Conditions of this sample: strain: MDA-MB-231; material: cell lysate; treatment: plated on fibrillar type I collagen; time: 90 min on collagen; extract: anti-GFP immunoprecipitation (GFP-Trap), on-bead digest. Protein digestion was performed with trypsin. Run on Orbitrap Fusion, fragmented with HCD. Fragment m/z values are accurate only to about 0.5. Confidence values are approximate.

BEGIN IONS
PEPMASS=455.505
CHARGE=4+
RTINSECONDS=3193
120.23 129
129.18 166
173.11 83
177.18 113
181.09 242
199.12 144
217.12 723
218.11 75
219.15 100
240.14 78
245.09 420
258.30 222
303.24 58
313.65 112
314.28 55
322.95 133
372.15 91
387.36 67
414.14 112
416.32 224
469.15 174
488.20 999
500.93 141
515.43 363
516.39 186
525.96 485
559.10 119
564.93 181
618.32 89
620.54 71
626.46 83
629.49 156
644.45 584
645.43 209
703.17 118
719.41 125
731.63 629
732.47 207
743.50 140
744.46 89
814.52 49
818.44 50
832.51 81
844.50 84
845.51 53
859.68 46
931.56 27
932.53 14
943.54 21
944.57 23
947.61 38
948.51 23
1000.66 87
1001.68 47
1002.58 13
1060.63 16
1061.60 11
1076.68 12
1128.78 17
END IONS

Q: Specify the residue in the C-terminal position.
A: Lysine, i.e. K.

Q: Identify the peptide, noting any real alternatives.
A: DEIGFEKGVTVEVIRK
Posterior probability: 99%

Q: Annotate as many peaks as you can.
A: imm. F at 120.23 | y1-H2O at 129.18 | a2 at 217.12 | b2 at 245.09 | y4^2+ at 258.30 | y2 at 303.24 | y5^2+ at 322.95 | y3 at 416.32 | y12^3+ at 469.15 | b9^2+ or y13^3+ at 488.20 | y9^2+ at 500.93 | y4 at 515.43 | y14^3+ at 525.96 | y10^2+ at 564.93 | y11-H2O^2+ at 620.54 | y5-H2O at 626.46 | y11^2+ at 629.49 | y5 at 644.45 | y5 isotope at 645.43 | y12^2+ at 703.17 | y13^2+ at 731.63 | y6 at 743.50 | y7 at 844.50 | y7 isotope at 845.51 | y8 at 943.54 | y9 at 1000.66 | y9 isotope at 1001.68 | b10 at 1076.68 | y10 at 1128.78